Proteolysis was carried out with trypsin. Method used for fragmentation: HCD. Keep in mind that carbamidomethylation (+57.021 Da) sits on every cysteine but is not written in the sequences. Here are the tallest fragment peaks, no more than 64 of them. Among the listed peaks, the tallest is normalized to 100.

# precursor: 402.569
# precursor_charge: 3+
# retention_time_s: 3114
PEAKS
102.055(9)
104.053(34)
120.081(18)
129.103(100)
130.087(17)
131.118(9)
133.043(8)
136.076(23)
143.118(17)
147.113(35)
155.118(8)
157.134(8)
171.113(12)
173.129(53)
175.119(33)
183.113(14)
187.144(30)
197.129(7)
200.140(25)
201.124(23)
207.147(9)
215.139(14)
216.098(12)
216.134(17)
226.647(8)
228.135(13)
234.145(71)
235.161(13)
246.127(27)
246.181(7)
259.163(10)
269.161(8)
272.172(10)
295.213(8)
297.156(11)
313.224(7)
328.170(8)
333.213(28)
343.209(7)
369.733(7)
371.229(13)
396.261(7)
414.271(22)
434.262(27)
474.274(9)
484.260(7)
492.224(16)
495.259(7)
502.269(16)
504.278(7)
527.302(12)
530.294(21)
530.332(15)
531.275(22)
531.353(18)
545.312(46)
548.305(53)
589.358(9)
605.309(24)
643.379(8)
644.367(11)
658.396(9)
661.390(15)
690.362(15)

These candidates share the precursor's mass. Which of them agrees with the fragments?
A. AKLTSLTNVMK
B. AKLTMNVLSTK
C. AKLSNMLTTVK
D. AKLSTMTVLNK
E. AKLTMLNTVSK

Candidate E.

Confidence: confident
Peaks accounted for:
104.053 immonium M
129.103 y1-H2O
130.087 y1-NH3
147.113 y1
173.129 internal TV-CO
183.113 b2-NH3
187.144 internal LT-CO
197.129 internal LT-H2O
200.140 b2
201.124 internal TV
215.139 internal LT
216.098 internal NT
216.134 y2-H2O
228.135 internal LN
234.145 y2
295.213 b3-H2O
313.224 b3
333.213 y3
396.261 b4-H2O
414.271 b4
434.262 y4
474.274 internal KLTM
527.302 b5-H2O
530.294 b10(2+)
531.275 y5-NH3
545.312 b5
548.305 y5
643.379 y6-H2O
644.367 y6-NH3
658.396 b6
661.390 y6